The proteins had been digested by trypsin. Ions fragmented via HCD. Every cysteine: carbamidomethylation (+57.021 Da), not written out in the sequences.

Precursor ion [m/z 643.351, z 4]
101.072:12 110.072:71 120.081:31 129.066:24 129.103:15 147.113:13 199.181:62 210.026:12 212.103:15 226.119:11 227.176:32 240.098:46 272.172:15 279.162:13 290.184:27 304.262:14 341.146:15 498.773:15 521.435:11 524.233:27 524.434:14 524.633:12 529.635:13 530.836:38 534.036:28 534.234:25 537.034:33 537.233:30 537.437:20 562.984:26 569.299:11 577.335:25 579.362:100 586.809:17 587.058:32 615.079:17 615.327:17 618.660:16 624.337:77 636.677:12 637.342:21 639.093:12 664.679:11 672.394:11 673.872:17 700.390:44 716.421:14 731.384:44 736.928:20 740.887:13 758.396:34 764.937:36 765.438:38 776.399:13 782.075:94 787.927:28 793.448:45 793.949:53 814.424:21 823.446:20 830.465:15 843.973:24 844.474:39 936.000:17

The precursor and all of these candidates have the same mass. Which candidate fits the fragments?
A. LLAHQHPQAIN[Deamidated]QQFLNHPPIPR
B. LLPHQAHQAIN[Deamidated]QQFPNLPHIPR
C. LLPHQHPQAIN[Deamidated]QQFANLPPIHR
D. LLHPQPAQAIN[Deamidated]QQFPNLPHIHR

A
The number of matched b and y ions is 19 for A, 10 for B, 3 for C and 2 for D.

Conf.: fairly confident, 85%
Not ruled out: LLAHQHPQAINQQ[Deamidated]FLNHPPIPR - doubtful, 5%; LLAHQHPQAINQ[Deamidated]QFLNHPPIPR - doubtful, 5%
What each peak is, taking the likeliest candidate:
272.172 y2 +PR
579.362 y5 +PPI
290.184 y5++
716.421 y6 +H
830.465 y7 +N
673.872 y11++
731.384 y12++ +N[Deamidated]
787.927 y13++ +I
823.446 y14++ +A
936.000 y16++ +PQ
624.337 y16+++
758.396 y19+++ +HQH
782.075 y20+++ +A
586.809 y20++++
615.079 y21++++ +L
227.176 b2 +LL
700.390 b6
498.773 b9++ +PQA
740.887 b13++
814.424 b14++ +F
664.679 b17+++ +LNH
199.181 a2
672.394 a6
639.093 precursor-NH3++++
226.119 internal PQ
101.072 imm Q
110.072 imm H
120.081 imm F
587.058 y20++++ iso1
615.327 y21++++ iso1